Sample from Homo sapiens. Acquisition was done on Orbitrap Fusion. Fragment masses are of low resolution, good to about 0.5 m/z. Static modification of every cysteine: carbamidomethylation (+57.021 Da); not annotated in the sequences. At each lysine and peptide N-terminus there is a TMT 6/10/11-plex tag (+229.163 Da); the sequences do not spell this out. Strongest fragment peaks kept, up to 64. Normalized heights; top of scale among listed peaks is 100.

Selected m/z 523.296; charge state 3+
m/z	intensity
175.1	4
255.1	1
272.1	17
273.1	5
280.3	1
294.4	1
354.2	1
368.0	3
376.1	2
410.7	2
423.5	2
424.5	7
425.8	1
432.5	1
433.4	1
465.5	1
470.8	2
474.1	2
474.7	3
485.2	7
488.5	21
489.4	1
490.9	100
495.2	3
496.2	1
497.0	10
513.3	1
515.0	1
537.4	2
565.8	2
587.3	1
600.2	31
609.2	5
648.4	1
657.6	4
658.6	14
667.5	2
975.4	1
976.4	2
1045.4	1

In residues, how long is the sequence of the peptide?
It has 9 residues.

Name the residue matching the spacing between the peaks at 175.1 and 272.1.
Gap 97.0: proline (P), residue mass 97.1.

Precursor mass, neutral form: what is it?
Using (m/z − 1.00728) × 3, the mass is 1566.866 Da.

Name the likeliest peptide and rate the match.
KFLQPGS(+79.97)PR 99%

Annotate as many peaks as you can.
y1 (175.1) | y2 (272.1) | b2 2+ (368.0) | b3 2+ (424.5) | b4 2+ (488.5) | parent-H3PO4 3+ (490.9) | y5-H3PO4 (495.2) | b6 2+ (565.8) | b7-H3PO4 2+ (600.2)

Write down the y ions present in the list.
y1 and y2.

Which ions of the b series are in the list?
b2, b3, b4 and b6.

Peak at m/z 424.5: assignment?
You are looking at b3 2+ at m/z 424.5, which corresponds to the first 3 residues (KFL), charge 2+.

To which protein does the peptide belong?
Glutathione S-transferase A1 (GSTA1, P08263), residues 196 to 204; number of other genes with the same peptide: 2.